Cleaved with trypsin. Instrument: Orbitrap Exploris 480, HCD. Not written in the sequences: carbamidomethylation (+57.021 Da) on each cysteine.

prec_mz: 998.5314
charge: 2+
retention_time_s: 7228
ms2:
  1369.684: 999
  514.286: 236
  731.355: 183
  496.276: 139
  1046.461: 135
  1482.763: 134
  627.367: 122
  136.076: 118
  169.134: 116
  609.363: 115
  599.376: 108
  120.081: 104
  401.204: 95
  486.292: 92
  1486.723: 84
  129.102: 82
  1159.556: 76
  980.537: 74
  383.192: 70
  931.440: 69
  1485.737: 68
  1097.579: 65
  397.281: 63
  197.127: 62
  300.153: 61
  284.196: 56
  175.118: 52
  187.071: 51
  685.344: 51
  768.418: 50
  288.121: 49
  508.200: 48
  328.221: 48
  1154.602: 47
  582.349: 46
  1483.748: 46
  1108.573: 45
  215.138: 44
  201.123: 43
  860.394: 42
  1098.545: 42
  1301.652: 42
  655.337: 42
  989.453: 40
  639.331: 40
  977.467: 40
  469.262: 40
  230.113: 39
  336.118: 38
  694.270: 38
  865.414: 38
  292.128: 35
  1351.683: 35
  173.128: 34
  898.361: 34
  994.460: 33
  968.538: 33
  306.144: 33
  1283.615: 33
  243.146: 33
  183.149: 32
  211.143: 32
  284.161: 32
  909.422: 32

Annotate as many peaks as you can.
731.355  y7
860.394  y8 +E
931.440  y9 +A
1046.461  y10 +D
1159.556  y11 +I
1369.684  y13 +PL
685.344  y13²⁺
1482.763  y14 +L
300.153  b3 +LGE
401.204  b4 +T
514.286  b5 +L
627.367  b6 +L
129.102  y1-H2O
1351.683  y13-H2O
383.192  b4-H2O
496.276  b5-H2O
609.363  b6-H2O
486.292  a5
599.376  a6
183.149  int. LP-CO
187.071  int. GE
197.127  int. TL-H2O
211.143  int. LP
215.138  int. TL
288.121  int. GET
328.221  int. TLL
639.331  int. PLIDAE

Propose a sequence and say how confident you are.
* LGETLLPLIDAEPDSAVDK [almost certain, 99%]